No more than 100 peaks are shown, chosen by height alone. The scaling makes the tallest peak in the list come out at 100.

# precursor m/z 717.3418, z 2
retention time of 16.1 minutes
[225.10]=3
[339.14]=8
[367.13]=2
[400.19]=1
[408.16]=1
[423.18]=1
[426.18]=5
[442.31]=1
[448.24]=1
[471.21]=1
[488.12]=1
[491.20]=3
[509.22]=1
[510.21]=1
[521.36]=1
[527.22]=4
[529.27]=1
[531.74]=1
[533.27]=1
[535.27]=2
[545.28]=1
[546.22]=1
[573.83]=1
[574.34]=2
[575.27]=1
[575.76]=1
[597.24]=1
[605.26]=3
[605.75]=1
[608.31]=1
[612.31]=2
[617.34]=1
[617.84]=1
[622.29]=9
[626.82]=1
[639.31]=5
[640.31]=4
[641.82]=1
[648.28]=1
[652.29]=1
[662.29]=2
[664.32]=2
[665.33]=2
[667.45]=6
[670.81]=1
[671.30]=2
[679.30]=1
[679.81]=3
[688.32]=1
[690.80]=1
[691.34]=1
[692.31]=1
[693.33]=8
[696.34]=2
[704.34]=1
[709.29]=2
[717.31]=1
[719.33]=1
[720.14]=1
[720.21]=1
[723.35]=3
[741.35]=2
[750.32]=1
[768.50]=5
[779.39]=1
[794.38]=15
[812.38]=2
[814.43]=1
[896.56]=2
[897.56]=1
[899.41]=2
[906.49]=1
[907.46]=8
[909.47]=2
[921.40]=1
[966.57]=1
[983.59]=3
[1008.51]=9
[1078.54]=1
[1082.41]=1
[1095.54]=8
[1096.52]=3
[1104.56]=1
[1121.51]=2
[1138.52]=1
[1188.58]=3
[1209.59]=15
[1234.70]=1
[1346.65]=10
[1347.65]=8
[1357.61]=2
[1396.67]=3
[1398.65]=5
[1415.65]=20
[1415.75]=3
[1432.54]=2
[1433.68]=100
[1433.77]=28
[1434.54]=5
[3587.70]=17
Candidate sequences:
1. SHNSTITASSWSR, very high
Molecular formula: C59H92N20O22
Calculated mass: 1432.6695 Da
Bonds covered: 10 of 12
Neutral mass: 1432.669 Da
Order not fixed by the main ion series: W11-R13
Peak identities: 1433.68 prec, 1209.59 y11, 794.38 y7, 1346.65 y12, 1008.51 y9, 622.29 y5, 1095.54 y10, 339.14 b3, 907.46 y8, 693.33 y6, 1347.65 y12 iso1, 426.18 b4, 527.22 b5, 605.26 y5-NH3, 225.10 b2, 723.35 b7-H2O, 812.38 b8, 899.41 b9, 741.35 b7, 535.27 y4, 509.22 b5-H2O, 448.24 y3, 408.16 b4-H2O

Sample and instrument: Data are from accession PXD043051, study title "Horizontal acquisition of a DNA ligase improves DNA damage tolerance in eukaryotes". Sample: Adineta vaga. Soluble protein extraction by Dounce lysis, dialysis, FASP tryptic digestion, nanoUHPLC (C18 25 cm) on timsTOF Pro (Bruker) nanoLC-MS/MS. Digested with trypsin. What were the spectra measured on? timsTOF Pro.